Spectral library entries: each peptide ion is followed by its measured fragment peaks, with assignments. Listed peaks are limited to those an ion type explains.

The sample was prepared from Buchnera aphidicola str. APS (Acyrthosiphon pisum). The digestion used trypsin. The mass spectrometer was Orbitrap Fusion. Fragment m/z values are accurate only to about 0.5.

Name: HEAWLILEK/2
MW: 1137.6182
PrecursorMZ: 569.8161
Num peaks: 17
129.08 100 y1-H2O
147.08 56 y1
158.99 12 immonium W
239.16 20 a2
249.13 24 b2-H2O
267.15 42 b2
276.26 17 y2
320.22 17 b3-H2O
389.34 25 y3
502.31 12 y4
560.90 25 parent-H2O²⁺
609.35 14 a5
637.35 58 b5
750.46 45 b6
863.59 20 b7
872.51 25 y7
1001.56 20 y8
Est. probability: 0.99